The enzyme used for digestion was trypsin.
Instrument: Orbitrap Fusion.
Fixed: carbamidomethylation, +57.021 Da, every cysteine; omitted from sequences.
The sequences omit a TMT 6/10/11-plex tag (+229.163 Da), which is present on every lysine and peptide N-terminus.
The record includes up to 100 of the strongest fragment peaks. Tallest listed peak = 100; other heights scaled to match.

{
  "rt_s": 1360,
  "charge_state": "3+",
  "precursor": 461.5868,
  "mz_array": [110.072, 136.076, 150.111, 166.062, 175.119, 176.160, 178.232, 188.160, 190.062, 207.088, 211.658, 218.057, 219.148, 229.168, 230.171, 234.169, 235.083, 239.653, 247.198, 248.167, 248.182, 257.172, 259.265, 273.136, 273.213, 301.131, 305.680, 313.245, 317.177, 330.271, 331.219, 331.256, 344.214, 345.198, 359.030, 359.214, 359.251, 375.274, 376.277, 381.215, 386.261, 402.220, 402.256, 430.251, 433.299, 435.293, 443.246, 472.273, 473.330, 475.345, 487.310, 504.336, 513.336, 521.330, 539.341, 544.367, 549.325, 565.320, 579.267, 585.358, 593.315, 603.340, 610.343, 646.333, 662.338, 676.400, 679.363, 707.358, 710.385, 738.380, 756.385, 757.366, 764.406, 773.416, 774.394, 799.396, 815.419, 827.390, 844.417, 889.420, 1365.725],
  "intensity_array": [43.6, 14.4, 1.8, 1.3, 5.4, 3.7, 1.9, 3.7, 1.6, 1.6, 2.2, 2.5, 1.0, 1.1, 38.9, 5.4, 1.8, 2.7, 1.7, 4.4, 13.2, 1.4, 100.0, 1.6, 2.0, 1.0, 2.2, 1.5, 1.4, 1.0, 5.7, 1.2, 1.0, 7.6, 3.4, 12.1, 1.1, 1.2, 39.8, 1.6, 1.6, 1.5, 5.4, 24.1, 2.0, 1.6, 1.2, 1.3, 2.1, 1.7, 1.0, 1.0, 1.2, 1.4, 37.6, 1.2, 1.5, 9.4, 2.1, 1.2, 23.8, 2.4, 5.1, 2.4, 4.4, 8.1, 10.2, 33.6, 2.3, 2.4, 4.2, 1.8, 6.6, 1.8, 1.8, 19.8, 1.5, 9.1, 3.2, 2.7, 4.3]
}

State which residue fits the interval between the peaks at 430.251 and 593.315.
The difference is 163.064, which corresponds to tyrosine (Y), residue mass 163.063.

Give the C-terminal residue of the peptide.
Lysine (K)

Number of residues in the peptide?
A total of 7 residues.

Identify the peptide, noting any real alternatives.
{"EAYNHYK": "99%"}

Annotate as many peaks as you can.
376.277  y(1)
539.341  y(2)
676.400  y(3)
359.214  b(1)
430.251  b(2)
593.315  b(3)
707.358  b(4)
844.417  b(5)
359.251  y(1)-NH3
521.330  y(2)-H2O
773.416  y(4)-NH3
827.390  b(5)-NH3
331.219  a(1)
402.256  a(2)
565.320  a(3)
679.363  a(4)
273.136  int HY-CO
301.131  int HY
110.072  imm H
136.076  imm Y
230.171  tag ion

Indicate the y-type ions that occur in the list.
y1, y2 and y3.